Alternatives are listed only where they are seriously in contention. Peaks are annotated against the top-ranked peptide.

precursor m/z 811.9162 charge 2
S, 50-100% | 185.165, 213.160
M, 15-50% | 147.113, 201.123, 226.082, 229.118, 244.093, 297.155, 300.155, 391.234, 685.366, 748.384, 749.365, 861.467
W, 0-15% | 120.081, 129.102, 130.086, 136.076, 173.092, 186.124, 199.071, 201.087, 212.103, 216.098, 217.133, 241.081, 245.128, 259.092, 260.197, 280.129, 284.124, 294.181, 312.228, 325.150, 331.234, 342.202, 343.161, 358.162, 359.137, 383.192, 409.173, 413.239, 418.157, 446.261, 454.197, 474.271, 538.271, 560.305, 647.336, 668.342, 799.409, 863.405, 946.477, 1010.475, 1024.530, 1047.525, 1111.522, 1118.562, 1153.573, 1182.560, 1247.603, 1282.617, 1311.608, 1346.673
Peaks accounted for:
F immonium: 120.081
y1-H2O: 129.102
y1-NH3: 130.086
y1: 147.113
a2: 185.165
b2: 213.160
y2: 294.181
int. VEA: 300.155
b3: 312.228
int. LVE: 342.202
int. PNM[Oxidation]: 359.137
y3: 391.234
int. LVEA: 413.239
y4-CH4SO: 474.271
y4: 538.271
y6-CH4SO: 685.366
y6: 749.365
y7-CH4SO: 799.409
y7: 863.405
y8-CH4SO: 946.477
y8: 1010.475
y9-CH4SO: 1047.525
y9: 1111.522
y10-CH4SO: 1118.562
y10: 1182.560
y11-CH4SO: 1247.603
y11: 1311.608
y12-CH4SO: 1346.673
ID: VLVEATFNPNM[Oxidation]PFK
Assignment confidence: 99%
PTMs: oxidation on M11; Formula: C75H115N17O21S; Precursor mass error: +0.3 ppm; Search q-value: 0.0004; Stretches of unproven order: V1-L2, P9-N10

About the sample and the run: The study covers Spodoptera frugiperda and Trichoplusia ni. The sample: strain: Sf21; material: cells; extract: tryptic peptides, high pH reversed-phase prefractionated; method: MaxQuant Andromeda peak list, HCD FTMS. Protease: trypsin. Multiply charged fragments may be listed at their singly charged m/z, since the data were charge-deconvoluted.